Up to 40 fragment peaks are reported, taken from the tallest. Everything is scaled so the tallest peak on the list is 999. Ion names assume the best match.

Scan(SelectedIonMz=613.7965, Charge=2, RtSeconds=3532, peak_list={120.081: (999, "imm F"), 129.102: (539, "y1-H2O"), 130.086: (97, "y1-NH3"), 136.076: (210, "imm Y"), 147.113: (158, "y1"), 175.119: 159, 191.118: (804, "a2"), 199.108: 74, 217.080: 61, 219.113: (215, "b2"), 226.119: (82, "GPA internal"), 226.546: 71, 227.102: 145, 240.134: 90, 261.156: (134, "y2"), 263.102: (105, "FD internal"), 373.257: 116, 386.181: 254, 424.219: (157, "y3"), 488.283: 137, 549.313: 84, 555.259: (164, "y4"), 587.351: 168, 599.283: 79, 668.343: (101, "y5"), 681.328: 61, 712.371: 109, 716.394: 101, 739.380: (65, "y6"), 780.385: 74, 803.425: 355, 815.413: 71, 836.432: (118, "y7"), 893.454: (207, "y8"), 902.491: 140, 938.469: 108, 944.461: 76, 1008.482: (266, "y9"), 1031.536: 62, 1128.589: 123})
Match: AFDGPALMYNK (firm)
Formula: C56H83N13O16S
Monoisotopic mass: 1225.5801 Da
Precursor error: -1.4 ppm
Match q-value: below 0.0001
Organism: Fervidobacterium pennivorans
Observed mass: 1225.578 Da
Specificity: one end was not made by the enzyme
Residues whose order the peaks leave open: A1-F2

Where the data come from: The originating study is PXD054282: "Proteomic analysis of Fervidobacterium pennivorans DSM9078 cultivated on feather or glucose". The biological material was derived from Fervidobacterium pennivorans DSM 9078. Proteolytic enzyme: trypsin. Spectrometer: Orbitrap Exploris 480.